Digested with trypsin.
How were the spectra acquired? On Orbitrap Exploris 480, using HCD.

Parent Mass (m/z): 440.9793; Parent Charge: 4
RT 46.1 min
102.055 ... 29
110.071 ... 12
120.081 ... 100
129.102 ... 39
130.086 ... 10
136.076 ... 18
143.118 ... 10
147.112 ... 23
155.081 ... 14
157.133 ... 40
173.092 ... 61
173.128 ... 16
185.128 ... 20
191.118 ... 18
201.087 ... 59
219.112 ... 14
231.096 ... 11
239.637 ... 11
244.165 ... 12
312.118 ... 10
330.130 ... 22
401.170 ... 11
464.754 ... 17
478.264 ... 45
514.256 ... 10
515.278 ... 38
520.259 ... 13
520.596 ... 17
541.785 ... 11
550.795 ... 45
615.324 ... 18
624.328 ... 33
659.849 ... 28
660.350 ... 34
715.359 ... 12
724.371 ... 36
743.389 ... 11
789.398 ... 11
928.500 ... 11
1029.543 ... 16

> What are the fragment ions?
147.112	y1 +K
478.264	y4 +PSF
239.637	y4 2+
615.324	y5 +H
743.389	y6 +Q
928.500	y8 +GK
464.754	y8 2+
1029.543	y9 +T
515.278	y9 2+
550.795	y10 2+ +A
624.328	y11 2+ +F
659.849	y12 2+ +A
724.371	y13 2+ +E
185.128	b2 +IA
514.256	b5 +EEA
129.102	y1-H2O
130.086	y1-NH3
541.785	y10-H2O 2+
715.359	y13-H2O 2+
157.133	a2
155.081	internal AT-H2O
173.092	internal AT
191.118	internal AF-CO
201.087	internal AE
219.112	internal AF
312.118	internal AEE-H2O
330.130	internal AEE
401.170	internal AEEA
102.055	imm. E
110.071	imm. H
120.081	imm. F
660.350	y12 2+ M+1

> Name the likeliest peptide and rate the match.
IAEEAFATGKQHPSFK, 99%

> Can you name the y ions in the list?
y1, y4, y5, y6, y8, y9, y10, y11, y12 and y13.